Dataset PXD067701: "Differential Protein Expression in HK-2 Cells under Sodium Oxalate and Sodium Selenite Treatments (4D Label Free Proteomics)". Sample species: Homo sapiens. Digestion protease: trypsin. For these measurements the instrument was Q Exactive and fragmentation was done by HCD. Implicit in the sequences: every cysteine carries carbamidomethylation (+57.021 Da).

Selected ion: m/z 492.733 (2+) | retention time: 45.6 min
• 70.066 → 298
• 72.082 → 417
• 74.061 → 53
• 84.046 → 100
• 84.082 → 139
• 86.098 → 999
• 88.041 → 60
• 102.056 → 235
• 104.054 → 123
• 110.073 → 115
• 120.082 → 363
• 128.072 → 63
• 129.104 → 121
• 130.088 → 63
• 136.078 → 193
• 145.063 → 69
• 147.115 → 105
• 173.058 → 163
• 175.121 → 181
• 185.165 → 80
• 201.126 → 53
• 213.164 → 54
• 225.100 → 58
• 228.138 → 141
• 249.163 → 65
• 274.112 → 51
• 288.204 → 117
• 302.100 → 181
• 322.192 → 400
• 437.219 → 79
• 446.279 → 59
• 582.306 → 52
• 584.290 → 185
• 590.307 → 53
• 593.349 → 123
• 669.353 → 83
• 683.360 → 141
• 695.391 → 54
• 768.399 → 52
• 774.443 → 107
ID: DGEVFDFR
P(correct): 99%
Modified residues: none
Molecular formula: C44H61N11O15
Intensity explained: 43%
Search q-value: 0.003
Source protein: Nck-associated protein 1 (NCKAP1, Q9Y2A7)
Protein positions: 477-484
Observed mass: 983.451 Da
Specificity: one end was not made by the enzyme
Labelled peaks:
72.08 imm. V
84.05 imm. E-H2O
88.04 a1
102.06 imm. E
120.08 imm. F
145.06 a2
173.06 b2
175.12 y1
302.10 b3
322.19 y2
437.22 y3
584.29 y4
683.36 y5